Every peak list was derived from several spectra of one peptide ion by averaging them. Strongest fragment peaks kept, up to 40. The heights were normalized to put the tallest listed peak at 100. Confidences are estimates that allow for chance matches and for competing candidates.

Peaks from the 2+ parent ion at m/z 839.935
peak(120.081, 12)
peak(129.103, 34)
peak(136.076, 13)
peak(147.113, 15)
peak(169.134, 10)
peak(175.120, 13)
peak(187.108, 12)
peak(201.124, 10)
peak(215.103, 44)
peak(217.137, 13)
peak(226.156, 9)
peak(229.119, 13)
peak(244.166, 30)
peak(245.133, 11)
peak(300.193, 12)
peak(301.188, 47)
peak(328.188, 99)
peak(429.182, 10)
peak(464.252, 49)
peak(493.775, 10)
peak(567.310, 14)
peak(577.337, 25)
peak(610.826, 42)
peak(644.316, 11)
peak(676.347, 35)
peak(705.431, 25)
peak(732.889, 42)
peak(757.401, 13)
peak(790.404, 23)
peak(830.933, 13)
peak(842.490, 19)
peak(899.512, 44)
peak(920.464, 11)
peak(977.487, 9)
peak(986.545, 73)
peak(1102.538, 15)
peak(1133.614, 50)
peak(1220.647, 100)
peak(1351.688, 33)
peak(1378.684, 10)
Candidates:
1. VDLMSFSGHKIYGPK, firm
Mods: none; Monoisotopic mass: 1677.8549 Da; Explained intensity: 94%; Bonds covered: 14 of 14; From protein: Cysteine desulfurase IscS (iscS, P0A6B7); Position in protein: 197-211; Protein's organism: Escherichia coli; Order not shown by the fragments: none
Peak labels:
m/z 120.081: F immonium
m/z 129.103: y1-H2O
m/z 136.076: Y immonium
m/z 147.113: y1
m/z 187.108: a2
m/z 201.124: internal DL-CO
m/z 215.103: b2
m/z 217.137: internal LM-CO
m/z 226.156: y2-H2O
m/z 229.119: internal DL
m/z 244.166: y2
m/z 245.133: internal LM
m/z 300.193: a3
m/z 301.188: y3
m/z 328.188: b3
m/z 429.182: internal FSGH
m/z 464.252: y4
m/z 493.775: y9^2
m/z 567.310: y10^2
m/z 577.337: y5
m/z 610.826: y11^2
m/z 676.347: y12^2
m/z 705.431: y6
m/z 732.889: y13^2
m/z 790.404: y14^2
m/z 830.933: p-H2O^2
m/z 842.490: y7
m/z 899.512: y8
m/z 986.545: y9
m/z 1102.538: b10
m/z 1133.614: y10
m/z 1220.647: y11
m/z 1351.688: y12
m/z 1378.684: b12

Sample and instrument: The sample comes from Escherichia coli. For these spectra the fragmentation method was HCD.